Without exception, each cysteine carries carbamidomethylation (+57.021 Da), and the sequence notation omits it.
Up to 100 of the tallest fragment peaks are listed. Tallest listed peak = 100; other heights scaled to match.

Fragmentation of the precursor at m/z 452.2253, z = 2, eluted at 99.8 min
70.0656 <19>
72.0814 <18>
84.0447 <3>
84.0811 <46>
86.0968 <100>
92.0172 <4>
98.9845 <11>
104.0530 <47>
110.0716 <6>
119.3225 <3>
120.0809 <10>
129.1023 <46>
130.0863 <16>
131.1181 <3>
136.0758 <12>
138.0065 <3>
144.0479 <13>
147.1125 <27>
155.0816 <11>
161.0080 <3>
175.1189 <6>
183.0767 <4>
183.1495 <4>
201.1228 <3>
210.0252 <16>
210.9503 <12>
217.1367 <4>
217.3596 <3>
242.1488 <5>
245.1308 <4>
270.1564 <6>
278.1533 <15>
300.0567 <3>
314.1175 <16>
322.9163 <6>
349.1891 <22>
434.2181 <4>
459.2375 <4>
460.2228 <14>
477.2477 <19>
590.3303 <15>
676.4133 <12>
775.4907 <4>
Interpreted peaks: y(1) +K (147.11), y(2) +M (278.15), y(3) +A (349.19), y(4) +Q (477.25), y(5) +L (590.33), b(2) +(pyro)-QA (183.08), b(3) +M (314.12), y(1)-H2O (129.10), y(1)-NH3 (130.09), y(4)-H2O (459.24), y(4)-NH3 (460.22), a(1) (84.04), a(2) (155.08), int(ML-CO) (217.14), int(LQ) (242.15), int(ML) (245.13), Imm-K-NH3 (84.08), Imm-L/I (86.10), Imm-M (104.05)
Sequence: (pyro)-QAMLQAMK
Chance of being right: 0.99
Also possible: none close
Chemical formula: C38H66N10O11S2
Precursor error: +0.7 ppm
Share of listed intensity explained: 69%
Bond coverage: 6 of 7
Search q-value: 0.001

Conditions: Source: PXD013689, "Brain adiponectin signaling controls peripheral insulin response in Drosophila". Sample from Drosophila melanogaster. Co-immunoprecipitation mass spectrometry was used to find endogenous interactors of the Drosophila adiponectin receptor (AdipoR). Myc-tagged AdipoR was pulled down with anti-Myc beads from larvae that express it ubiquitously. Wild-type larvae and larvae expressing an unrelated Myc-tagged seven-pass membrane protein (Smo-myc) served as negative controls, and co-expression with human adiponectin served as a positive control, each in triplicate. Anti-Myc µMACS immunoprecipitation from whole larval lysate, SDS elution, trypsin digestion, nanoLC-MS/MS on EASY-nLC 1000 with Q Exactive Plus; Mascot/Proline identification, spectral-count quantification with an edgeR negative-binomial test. Digestion protease: trypsin.